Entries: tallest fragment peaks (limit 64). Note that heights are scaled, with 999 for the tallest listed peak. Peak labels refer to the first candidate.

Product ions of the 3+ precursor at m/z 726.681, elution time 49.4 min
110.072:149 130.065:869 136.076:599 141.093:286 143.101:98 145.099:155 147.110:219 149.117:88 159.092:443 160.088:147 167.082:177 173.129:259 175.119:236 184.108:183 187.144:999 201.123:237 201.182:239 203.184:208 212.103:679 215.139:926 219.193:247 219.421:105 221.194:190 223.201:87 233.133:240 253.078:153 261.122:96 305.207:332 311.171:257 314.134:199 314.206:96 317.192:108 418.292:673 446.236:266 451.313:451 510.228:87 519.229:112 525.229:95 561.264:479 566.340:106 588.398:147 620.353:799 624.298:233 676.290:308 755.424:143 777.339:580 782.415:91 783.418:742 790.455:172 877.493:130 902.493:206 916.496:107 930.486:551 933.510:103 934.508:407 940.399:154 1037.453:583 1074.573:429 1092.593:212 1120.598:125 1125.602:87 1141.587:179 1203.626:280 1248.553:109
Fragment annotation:
175.119 → y1
317.192 → y3
446.236 → y4
561.264 → y5
676.290 → y6
777.339 → y7
940.399 → y8
1037.453 → y9
519.229 → y9++
1248.553 → y11
418.292 → b1
620.353 → b3
783.418 → b4
930.486 → b5
1141.587 → b7
510.228 → y9-H2O++
755.424 → a4
902.493 → a5
136.076 → immonium Y
Suggested sequence: [iTRAQ8plex]-LSDYFPNPYTN[Deamidated]DEAAR, 99%
Mods: an iTRAQ 8-plex tag on the N-terminus and deamidation on N11
Formula: C90[13C]7H140N23[15N]O33
Monoisotopic mass: 2177.0220 Da
Intensity explained: 37%
Cleavages seen: 12 of 15
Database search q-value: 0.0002
Protein's organism: Penaeus vannamei
Neutral mass: 2177.021 Da
Order taken from the database: S2-D3, P6-N7

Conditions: The analysed material came from Penaeus vannamei. The sample: material: hepatopancreas; treatment: white spot syndrome virus infection; time: 12 h post infection. Protease: trypsin. Which instrument? Q Exactive HF.